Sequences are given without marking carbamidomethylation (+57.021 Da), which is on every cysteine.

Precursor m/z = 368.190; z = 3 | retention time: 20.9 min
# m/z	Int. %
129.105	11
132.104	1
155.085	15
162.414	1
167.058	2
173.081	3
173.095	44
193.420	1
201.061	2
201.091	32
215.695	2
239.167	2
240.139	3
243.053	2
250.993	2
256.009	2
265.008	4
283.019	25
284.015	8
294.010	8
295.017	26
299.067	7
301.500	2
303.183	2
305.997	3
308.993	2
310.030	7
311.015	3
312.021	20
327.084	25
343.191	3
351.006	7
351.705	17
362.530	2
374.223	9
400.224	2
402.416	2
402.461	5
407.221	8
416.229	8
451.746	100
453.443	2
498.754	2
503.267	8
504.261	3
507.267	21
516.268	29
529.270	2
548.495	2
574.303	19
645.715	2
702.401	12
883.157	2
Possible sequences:
* AEAEKAEAQR (confidence 0.99)
Mods: none; Chemical formula: C44H75N15O18; Theoretical neutral mass: 1101.5415 Da; Matched intensity: 60%; Bond coverage: 8 of 9; Protein match: Guanylate-binding protein 5 (GBP5, Q96PP8); Protein positions: 494-503; Organism: Homo sapiens; Precursor neutral mass: 1101.548 Da; Residues the ladder does not order: Q9-R10
Peak labels:
* 303.183 = y2
* 374.223 = y3
* 503.267 = y4
* 574.303 = y5
* 702.401 = y6
* 351.705 = y6^2
* 416.229 = y7^2
* 451.746 = y8^2
* 301.500 = y8^3
* 516.268 = y9^2
* 201.091 = b2
* 529.270 = b5
* 343.191 = y6-17^2
* 407.221 = y7-18^2
* 507.267 = y9-18^2
* 173.095 = a2
* 400.224 = internal-AEKA

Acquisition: organism=Homo sapiens. The digesting enzyme was trypsin. The technique used to fragment the peptides was HCD.